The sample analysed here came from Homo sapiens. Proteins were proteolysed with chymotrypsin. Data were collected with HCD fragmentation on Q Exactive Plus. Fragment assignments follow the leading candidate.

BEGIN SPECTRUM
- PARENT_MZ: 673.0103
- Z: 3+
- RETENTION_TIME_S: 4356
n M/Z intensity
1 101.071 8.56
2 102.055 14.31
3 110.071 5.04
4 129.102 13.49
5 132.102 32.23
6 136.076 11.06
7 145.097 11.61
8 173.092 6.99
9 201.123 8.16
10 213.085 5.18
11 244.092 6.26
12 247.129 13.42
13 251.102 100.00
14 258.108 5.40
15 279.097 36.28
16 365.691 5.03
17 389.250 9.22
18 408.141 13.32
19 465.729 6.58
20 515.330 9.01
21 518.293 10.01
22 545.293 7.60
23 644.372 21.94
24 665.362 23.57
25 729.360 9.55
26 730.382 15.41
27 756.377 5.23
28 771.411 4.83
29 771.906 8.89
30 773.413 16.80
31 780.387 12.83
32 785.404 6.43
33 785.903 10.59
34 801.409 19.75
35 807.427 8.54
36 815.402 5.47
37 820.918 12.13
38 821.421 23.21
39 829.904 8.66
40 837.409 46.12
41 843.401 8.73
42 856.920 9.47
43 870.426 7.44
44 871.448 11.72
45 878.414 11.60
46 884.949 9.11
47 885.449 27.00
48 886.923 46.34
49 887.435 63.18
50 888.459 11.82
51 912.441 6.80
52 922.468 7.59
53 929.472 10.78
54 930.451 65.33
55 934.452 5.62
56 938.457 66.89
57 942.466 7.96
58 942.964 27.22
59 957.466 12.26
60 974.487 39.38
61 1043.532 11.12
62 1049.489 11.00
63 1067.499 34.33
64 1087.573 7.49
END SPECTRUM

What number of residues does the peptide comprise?
18 residues.

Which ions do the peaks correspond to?
y1	132.102
y4	515.330
y5	644.372
y6	773.413
y8	974.487
y9	1087.573
b5	545.293
b7++	365.691
b8	801.409
b9	930.451
b9++	465.729
b10	1043.532
b15++	829.904
b16++	886.923
y7-NH3	870.426
y8-NH3	957.466
y15-NH3++	843.401
b9-H2O	912.441
b16-NH3++	878.414
b17-H2O++	934.452
internal GAE	258.108
immonium Q	101.071
immonium E	102.055

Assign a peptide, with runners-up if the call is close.
1) KSVTEQGAELSNEERNLL, 99%

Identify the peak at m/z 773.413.
It is y6 at m/z 773.413: the last 6 residues (EERNLL), charge 1+.

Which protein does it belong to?
14-3-3 protein zeta/delta (YWHAZ, P63104), residues 27 to 44.

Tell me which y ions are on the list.
y1, y4, y5, y6, y8 and y9.

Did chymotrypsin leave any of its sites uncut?
2, namely after L10 and L17.